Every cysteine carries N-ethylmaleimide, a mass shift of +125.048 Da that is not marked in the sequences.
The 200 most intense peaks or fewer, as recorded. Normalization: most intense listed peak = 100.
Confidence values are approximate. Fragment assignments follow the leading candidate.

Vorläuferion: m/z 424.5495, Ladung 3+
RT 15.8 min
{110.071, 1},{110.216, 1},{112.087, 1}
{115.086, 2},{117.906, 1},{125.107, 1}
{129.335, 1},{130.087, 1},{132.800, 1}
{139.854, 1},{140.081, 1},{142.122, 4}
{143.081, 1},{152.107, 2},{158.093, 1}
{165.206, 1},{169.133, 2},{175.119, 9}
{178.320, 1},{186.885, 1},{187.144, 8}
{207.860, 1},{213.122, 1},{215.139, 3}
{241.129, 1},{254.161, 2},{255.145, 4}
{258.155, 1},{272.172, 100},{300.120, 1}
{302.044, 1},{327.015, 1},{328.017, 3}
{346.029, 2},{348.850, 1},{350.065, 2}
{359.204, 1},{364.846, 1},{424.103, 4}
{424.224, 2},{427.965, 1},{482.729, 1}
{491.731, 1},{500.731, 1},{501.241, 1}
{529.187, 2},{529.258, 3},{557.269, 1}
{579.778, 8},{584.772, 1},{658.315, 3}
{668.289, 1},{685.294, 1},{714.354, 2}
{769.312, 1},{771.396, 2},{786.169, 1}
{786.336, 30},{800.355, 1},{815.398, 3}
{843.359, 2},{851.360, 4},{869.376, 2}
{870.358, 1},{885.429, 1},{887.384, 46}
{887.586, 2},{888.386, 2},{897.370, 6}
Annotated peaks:
175.119 y1
272.172 y2
501.241 y4
800.355 y7
529.258 y9++
579.778 y10++
215.139 b2
771.396 b7
158.093 y1-NH3
254.161 y2-H2O
255.145 y2-NH3
685.294 y6-H2O
491.731 b9-H2O++
187.144 a2
258.155 internal-TR
300.120 internal-PSD
359.204 internal-TTR
529.187 internal-PSDND
112.087 Imm-R-NH3
Rank 1: LTTRPSDNDPR
Reliability: confident
Alternatives: -
Formula: C51H86N18O20; Calculated monoisotopic mass: 1270.6266 Da; Explained intensity: 50%; Bond coverage: 6 of 10; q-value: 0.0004; Neutral mass: 1270.627 Da; Order not shown by the fragments: T3-R4, P5-D7, N8-D9

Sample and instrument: The study's record names Yarrowia lipolytica and Rhodotorula toruloides. The sample: strain: IFO0880; material: cells; method: label-free data-dependent acquisition, Orbitrap Fusion Lumos. Digestion: trypsin. Fragmentation used: HCD.